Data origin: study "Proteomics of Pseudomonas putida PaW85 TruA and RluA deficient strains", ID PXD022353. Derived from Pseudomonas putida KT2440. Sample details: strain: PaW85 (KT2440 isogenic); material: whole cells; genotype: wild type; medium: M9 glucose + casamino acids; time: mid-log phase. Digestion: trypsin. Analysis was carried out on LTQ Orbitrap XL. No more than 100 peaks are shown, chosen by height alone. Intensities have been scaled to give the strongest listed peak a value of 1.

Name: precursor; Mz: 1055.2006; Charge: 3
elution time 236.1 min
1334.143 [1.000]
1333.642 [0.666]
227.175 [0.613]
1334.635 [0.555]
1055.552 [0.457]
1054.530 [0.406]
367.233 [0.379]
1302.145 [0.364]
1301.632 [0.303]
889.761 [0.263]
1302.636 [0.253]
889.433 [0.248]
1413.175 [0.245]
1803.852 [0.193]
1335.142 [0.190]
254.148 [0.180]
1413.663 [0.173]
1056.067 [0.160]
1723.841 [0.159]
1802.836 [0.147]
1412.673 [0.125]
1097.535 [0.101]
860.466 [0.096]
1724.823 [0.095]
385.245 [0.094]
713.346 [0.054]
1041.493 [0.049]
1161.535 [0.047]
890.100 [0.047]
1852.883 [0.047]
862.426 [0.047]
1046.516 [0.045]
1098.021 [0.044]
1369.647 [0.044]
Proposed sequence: LLLSAPDM(ox)LLLDEPTNHLDADSVAWLER, probability 90%
Formula: C140H223N35O46S
Monoisotopic mass: 3162.5907 Da
Error: -3.4 ppm
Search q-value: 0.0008
Organism: Pseudomonas putida
Assigned peaks: 227.18 (b2); 385.25 (LLSA internal); 860.47 (y7); 862.43 (y15^2); 1046.52 (y9); 1097.54 (y19^2); 1161.54 (y10); 1333.64 (y23^2); 1334.14 (y23^2 iso1); 1334.64 (y23^2 iso2); 1335.14 (y23^2 iso3); 1412.67 (y25^2); 1413.18 (y25^2 iso1); 1723.84 (y15); 1852.88 (y16)